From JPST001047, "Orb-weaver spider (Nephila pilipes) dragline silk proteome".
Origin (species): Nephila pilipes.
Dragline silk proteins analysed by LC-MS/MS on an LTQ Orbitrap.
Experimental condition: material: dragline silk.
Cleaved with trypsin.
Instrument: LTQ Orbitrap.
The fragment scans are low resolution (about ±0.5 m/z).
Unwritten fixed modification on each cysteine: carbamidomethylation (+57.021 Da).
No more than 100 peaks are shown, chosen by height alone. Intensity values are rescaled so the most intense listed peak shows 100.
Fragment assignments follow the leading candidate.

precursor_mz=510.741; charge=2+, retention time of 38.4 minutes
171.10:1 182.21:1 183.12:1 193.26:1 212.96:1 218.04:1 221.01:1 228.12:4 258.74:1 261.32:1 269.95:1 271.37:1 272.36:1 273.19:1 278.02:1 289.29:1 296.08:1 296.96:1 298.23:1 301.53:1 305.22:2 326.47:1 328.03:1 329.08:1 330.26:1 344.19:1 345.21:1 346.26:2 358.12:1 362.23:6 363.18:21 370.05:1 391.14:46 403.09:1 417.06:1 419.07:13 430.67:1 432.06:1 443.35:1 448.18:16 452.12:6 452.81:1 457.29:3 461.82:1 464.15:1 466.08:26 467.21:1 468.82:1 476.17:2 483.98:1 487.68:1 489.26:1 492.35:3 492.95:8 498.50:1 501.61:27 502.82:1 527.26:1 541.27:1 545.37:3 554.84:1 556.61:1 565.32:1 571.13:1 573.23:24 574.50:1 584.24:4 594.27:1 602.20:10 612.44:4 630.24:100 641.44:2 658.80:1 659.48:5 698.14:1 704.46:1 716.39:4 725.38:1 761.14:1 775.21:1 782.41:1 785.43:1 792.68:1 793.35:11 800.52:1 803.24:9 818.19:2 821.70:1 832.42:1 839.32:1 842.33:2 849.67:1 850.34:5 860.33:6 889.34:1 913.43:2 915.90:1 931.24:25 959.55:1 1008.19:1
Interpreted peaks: 228.12 = b3 | 362.23 = y5 | 363.18 = a4 | 391.14 = b4 | 419.07 = y6 | 448.18 = b5 | 501.61 = precursor-H2O^2+ | 545.37 = b6 | 573.23 = y8 | 584.24 = b7-H2O | 602.20 = b7 | 612.44 = y9-H2O | 630.24 = y9 | 641.44 = b8-H2O | 659.48 = b8 | 716.39 = b9 | 793.35 = y10 | 803.24 = b10 | 850.34 = y11 | 860.33 = b11 | 913.43 = b12-H2O | 931.24 = b12
Proposed sequence: GIGYGPGGGSGAA (confidence 99%)
Chemical formula: C43H65N13O16
Calculated mass: 1019.4672 Da
Intensity explained: 79%
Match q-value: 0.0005
Protein match: Major ampullate spidroin 3B variant 1 (MaSp3B1, A0A8X6QY90)
Taxon: Nephila pilipes
Precursor neutral mass: 1019.467 Da
Termini: one end was not made by the enzyme